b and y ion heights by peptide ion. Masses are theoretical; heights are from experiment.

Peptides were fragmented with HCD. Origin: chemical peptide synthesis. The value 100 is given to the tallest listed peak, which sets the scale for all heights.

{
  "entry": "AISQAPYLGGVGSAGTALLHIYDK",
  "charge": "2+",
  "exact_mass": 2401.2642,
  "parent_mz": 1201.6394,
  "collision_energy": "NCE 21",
  "mzs": [425.203, 471.256, 538.287, 675.346, 731.372, 788.430, 844.456, 901.514, 958.499, 966.515, 972.551, 1002.033, 1057.568, 1066.063, 1109.579, 1128.587, 1130.620, 1166.121, 1201.621, 1345.711, 1501.765, 1501.801, 1558.822, 1864.992, 1932.023, 1978.076],
  "intensities": [1, 1, 1, 1, 1, 1, 1, 1, 1, 1, 1, 1, 1, 1, 1, 1, 1, 1, 100, 1, 1, 1, 1, 1, 1, 1],
  "label": ["y3", "b5", "y4", "y5", "b7", "y6", "b8", "y7", "b10", "y19^2+", "y8", "y20^2+", "b11", "y21^2+", "y22^2+", "b23^2+", "y10", "y23^2+", "b13", "y13", "b17", "y15", "y16", "b20", "y19", "b21"]
}

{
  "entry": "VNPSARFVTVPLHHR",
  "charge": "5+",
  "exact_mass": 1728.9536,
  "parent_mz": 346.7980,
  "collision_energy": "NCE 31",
  "mzs": [175.119, 214.119, 220.463, 225.122, 281.664, 312.178, 330.190, 379.725, 449.237, 562.321, 631.367, 659.374, 772.410],
  "intensities": [92, 31, 9, 47, 18, 49, 100, 6, 84, 40, 5, 25, 6],
  "label": ["y1", "b2", "y5^3+", "y3^2+", "y4^2+", "y2", "y5^2+", "y6^2+", "y3", "y4", "y10^2+", "y5", "b7"]
}

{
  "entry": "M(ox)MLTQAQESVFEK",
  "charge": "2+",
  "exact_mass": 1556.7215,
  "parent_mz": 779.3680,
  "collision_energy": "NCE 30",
  "mzs": [147.113, 279.083, 392.167, 423.224, 522.292, 609.324, 738.367, 866.425, 937.463, 1065.521, 1166.569, 1279.653],
  "intensities": [18, 100, 19, 33, 7, 19, 28, 8, 64, 34, 66, 45],
  "label": ["y1", "b2", "b3", "y3", "y4", "y5", "y6", "y7", "y8", "y9", "y10", "y11"]
}

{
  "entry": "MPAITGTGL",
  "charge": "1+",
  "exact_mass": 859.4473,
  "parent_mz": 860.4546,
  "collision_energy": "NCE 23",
  "mzs": [413.222, 448.240, 514.269, 561.324, 571.291, 672.339, 729.360],
  "intensities": [65, 60, 79, 37, 50, 100, 52],
  "label": ["b4", "y5", "b5", "y6", "b6", "b7", "b8"]
}

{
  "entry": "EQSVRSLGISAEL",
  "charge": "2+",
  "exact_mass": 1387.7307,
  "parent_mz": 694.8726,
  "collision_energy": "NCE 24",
  "mzs": [132.102, 258.108, 261.145, 332.182, 345.140, 419.214, 485.769, 529.285, 532.298, 564.804, 589.319, 600.310, 629.325, 687.342, 789.435, 800.426, 857.448, 945.536, 970.532, 1057.564, 1128.601, 1131.637, 1257.643],
  "intensities": [10, 14, 42, 12, 6, 37, 10, 18, 6, 17, 9, 6, 62, 4, 3, 27, 11, 10, 100, 27, 59, 23, 12],
  "label": ["y1", "b2", "y2", "y3", "b3", "y4", "b9^2+", "b10^2+", "y5", "b11^2+", "y6", "b5", "b12^2+", "b6", "y8", "b7", "b8", "y9", "b9", "b10", "b11", "y11", "b12"]
}

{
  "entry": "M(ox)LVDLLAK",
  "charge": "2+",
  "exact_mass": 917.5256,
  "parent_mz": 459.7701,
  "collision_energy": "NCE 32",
  "mzs": [147.113, 218.150, 261.127, 329.710, 331.234, 360.195, 444.318, 475.222, 559.345, 588.306, 658.413, 701.390, 771.497],
  "intensities": [48, 74, 29, 3, 36, 17, 41, 7, 68, 4, 100, 1, 22],
  "label": ["y1", "y2", "b2", "y6^2+", "y3", "b3", "y4", "b4", "y5", "b5", "y6", "b6", "y7"]
}

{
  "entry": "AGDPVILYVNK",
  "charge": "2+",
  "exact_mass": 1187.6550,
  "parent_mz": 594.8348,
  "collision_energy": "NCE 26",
  "mzs": [129.066, 147.113, 244.093, 261.156, 341.146, 360.224, 424.766, 440.214, 473.292, 523.287, 530.805, 553.298, 559.316, 636.372, 666.382, 749.456, 829.445, 848.524, 928.514, 945.577, 1060.604, 1117.625],
  "intensities": [6, 2, 19, 8, 5, 6, 1, 11, 100, 18, 7, 10, 1, 26, 5, 38, 2, 12, 1, 29, 3, 3],
  "label": ["b2", "y1", "b3", "y2", "b4", "y3", "y7^2+", "b5", "y8^2+", "y4", "y9^2+", "b6", "y10^2+", "y5", "b7", "y6", "b8", "y7", "b9", "y8", "y9", "y10"]
}

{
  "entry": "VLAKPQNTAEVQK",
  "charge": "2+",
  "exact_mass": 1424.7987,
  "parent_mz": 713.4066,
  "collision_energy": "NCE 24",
  "mzs": [147.113, 213.160, 275.171, 284.197, 374.240, 412.292, 503.282, 507.764, 526.790, 571.812, 574.320, 576.325, 607.330, 640.354, 663.872, 675.367, 751.446, 923.531, 1014.521, 1052.573, 1142.616, 1151.642, 1213.654, 1279.700],
  "intensities": [5, 15, 8, 14, 9, 11, 2, 5, 5, 22, 2, 3, 27, 2, 8, 2, 2, 3, 100, 10, 3, 12, 9, 7],
  "label": ["y1", "b2", "y2", "b3", "y3", "b4", "y4", "y9^2+", "b10^2+", "y10^2+", "y5", "b11^2+", "y11^2+", "b12^2+", "y12^2+", "y6", "b7", "b9", "y9", "b10", "y10", "b11", "y11", "b12"]
}

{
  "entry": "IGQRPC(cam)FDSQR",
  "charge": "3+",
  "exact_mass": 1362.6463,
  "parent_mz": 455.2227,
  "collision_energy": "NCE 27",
  "mzs": [171.113, 175.119, 228.140, 303.178, 356.682, 390.210, 505.237, 533.248, 597.278, 625.788, 652.305, 909.388],
  "intensities": [3, 2, 1, 1, 1, 7, 2, 4, 16, 100, 1, 3],
  "label": ["b2", "y1", "b4^2+", "y2", "b6^2+", "y3", "y4", "y8^2+", "y9^2+", "y10^2+", "y5", "y7"]
}

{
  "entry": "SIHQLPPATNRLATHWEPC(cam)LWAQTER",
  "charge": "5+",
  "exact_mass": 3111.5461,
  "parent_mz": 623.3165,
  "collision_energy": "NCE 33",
  "mzs": [175.119, 201.123, 267.138, 302.656, 304.162, 405.209, 466.241, 533.268, 579.325, 580.779, 604.305, 608.660, 651.674, 684.025, 700.394, 723.353, 737.369, 775.064, 790.384, 819.447, 903.455, 903.468, 977.008, 1105.550, 1160.552],
  "intensities": [25, 9, 3, 3, 7, 36, 3, 54, 12, 6, 100, 8, 41, 16, 4, 3, 31, 4, 27, 14, 5, 5, 18, 4, 7],
  "label": ["y1", "b2", "y4^2+", "y5^2+", "y2", "y3", "b4", "y4", "b5", "y9^2+", "y5", "b16^3+", "b17^3+", "b18^3+", "b13^2+", "y17^3+", "b19^3+", "b20^3+", "y6", "b15^2+", "b23^3+", "y7", "b17^2+", "b19^2+", "y9"]
}

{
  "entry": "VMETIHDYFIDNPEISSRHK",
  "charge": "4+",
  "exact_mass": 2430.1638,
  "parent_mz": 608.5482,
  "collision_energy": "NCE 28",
  "mzs": [147.113, 231.116, 284.172, 307.672, 356.178, 360.159, 364.214, 428.735, 440.273, 461.206, 477.262, 527.305, 534.283, 591.797, 614.337, 619.967, 648.339, 657.662, 682.813, 691.345, 716.674, 721.873, 727.421, 734.359, 739.835, 778.039, 803.405, 856.464, 860.918, 929.448, 953.516, 989.440, 1036.513, 1067.559, 1136.508],
  "intensities": [8, 21, 3, 1, 1, 2, 4, 1, 1, 1, 28, 4, 15, 11, 19, 15, 8, 7, 1, 21, 3, 10, 16, 100, 2, 81, 9, 7, 13, 13, 10, 3, 2, 2, 4],
  "label": ["y1", "b2", "y2", "y5^2+", "b6^2+", "b3", "y6^2+", "y7^2+", "y3", "b4", "y8^2+", "y4", "y9^2+", "y10^2+", "y5", "y15^3+", "y11^2+", "y16^3+", "b11^2+", "y17^3+", "b18^3+", "y12^2+", "y6", "y18^3+", "b12^2+", "y19^3+", "y13^2+", "y7", "y14^2+", "y15^2+", "y8", "b8", "y17^2+", "y9", "b9"]
}